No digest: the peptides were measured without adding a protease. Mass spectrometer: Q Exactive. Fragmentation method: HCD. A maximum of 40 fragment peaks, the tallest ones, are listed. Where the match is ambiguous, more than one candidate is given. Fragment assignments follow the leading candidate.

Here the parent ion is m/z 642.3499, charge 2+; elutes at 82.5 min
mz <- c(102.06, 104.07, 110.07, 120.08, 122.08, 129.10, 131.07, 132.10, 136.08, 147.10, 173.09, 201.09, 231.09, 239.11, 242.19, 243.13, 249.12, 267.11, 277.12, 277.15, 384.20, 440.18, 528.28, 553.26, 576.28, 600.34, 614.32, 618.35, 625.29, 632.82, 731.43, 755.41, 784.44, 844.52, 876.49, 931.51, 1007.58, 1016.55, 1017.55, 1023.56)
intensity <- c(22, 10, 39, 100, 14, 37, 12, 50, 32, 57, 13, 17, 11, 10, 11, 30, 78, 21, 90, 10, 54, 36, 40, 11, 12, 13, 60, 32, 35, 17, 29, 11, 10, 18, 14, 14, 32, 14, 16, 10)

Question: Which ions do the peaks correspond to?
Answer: {"102.06": "imm(E)", "120.08": "imm(F)", "132.10": "y1", "136.08": "imm(Y)", "242.19": "int. LK", "243.13": "y2-H2O", "249.12": "a2", "277.12": "b2", "277.15": "int. YL", "440.18": "b3", "553.26": "b4", "600.34": "y5-H2O", "618.35": "y5", "731.43": "y6", "844.52": "y7", "1007.58": "y8", "1023.56": "b8"}

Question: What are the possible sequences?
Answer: FEYLLKQTEL
P(correct): 99%
Runners-up: none found

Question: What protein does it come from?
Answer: SWI/SNF-related matrix-associated actin-dependent regulator of chromatin subfamily A member 5 (SMARCA5, O60264), residues 92 to 101.

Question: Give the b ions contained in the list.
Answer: b2, b3, b4 and b8.

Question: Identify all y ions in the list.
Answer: y1, y5, y6, y7 and y8.